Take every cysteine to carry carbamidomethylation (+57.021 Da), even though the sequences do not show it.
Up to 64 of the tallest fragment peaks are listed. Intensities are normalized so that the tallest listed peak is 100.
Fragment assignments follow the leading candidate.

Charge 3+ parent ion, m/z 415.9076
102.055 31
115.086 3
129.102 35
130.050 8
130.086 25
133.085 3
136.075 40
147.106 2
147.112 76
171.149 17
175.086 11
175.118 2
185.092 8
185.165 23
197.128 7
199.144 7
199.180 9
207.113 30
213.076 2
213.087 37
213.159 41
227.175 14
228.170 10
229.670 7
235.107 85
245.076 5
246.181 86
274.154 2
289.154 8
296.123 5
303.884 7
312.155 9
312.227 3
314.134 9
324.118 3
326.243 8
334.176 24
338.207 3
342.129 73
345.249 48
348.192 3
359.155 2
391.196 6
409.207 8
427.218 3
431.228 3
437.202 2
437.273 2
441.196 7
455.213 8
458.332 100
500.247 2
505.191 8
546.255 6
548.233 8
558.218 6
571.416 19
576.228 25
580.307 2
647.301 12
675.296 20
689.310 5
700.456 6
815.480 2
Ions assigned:
147.112: y1
246.181: y2
345.249: y3
458.332: y4
229.670: y4++
571.416: y5
700.456: y6
815.480: y7
235.107: b2
334.176: b3
431.228: b4
546.255: b5
675.296: b6
129.102: y1-H2O
130.086: y1-NH3
228.170: y2-H2O
207.113: a2
647.301: a6
171.149: int VV-CO
185.092: int PD-CO
185.165: int LV-CO
197.128: int VP
199.144: int VV
199.180: int IL-CO
213.087: int PD
213.159: int LV
227.175: int IL
245.076: int DE
312.155: int VPD
312.227: int LVV
324.118: int PDE-H2O
326.243: int ILV
342.129: int PDE
441.196: int VPDE
455.213: int PDEI
102.055: E immonium
136.075: Y immonium
Candidate: YAVPDEILVVK
How sure: secure, 99%
Other candidates: n/a
Mods: none
Elemental formula: C59H96N12O17
Theoretical neutral mass: 1244.7016 Da
Error: -0.5 ppm
Intensity explained: 87%
Bond coverage: 9 of 10
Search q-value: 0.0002
Protein's organism: Homo sapiens
Order not shown by the fragments: Y1-A2

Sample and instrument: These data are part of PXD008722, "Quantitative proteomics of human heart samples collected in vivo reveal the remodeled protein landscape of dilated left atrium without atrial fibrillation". The sample comes from Homo sapiens. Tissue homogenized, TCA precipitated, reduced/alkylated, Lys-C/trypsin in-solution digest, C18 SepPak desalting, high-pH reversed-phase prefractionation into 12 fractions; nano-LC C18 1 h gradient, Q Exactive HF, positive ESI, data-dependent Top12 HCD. Experimental condition: material: right atrium biopsy; clinical group: mitral valve regurgitation; fraction: 3. Proteins were proteolysed with trypsin. Fragmentation mode: HCD.